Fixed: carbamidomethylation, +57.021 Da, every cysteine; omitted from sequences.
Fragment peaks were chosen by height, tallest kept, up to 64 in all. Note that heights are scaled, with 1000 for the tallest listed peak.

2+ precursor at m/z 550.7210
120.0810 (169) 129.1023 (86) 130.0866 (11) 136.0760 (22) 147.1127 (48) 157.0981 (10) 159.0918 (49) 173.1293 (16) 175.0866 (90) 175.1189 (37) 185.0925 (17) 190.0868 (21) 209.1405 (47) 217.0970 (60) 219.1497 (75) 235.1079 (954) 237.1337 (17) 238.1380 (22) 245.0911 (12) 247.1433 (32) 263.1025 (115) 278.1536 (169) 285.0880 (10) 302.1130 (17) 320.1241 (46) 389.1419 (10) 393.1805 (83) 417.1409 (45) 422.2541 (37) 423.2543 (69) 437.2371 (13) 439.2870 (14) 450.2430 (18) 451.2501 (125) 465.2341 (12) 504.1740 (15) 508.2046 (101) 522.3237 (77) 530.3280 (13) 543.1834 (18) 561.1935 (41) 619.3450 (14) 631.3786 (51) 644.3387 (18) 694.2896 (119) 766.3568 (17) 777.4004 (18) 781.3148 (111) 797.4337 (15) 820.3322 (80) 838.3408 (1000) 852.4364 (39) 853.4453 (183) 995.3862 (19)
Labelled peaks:
- 120.0810: immonium F
- 129.1023: y1-H2O+
- 130.0866: y1-NH3+
- 147.1127: y1+
- 159.0918: immonium W
- 235.1079: a2+
- 245.0911: b2-H2O+
- 263.1025: b2+
- 278.1536: y2+
- 302.1130: b3-H2O+
- 320.1241: b3+
- 389.1419: b4-H2O+
- 393.1805: y3+
- 417.1409: internal WDN(+0.98)
- 504.1740: internal SWDN(+0.98)
- 508.2046: y4+
- 694.2896: y5+
- 781.3148: y6+
- 820.3322: y7-H2O+
- 838.3408: y7+
Putative peptide: DFGSWDN(+0.98)MK [almost certain]
Modified residues: deamidation on N7; Elemental formula: C48H65N11O17S; Calculated mass: 1099.4281 Da; Mass error: -0.6 ppm; Share of listed intensity explained: 72%; Backbone bonds with an ion: 7 of 8; Measured neutral mass: 1099.427 Da

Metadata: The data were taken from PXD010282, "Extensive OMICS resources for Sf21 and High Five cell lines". Species in the dataset: Spodoptera frugiperda and Trichoplusia ni. Experimental condition: strain: High Five; material: cells; extract: tryptic peptides, high pH reversed-phase prefractionated; method: MaxQuant Andromeda peak list, HCD FTMS. The enzyme used for digestion was trypsin. Fragment peaks have been charge-reduced to 1+ wherever their charge could be determined.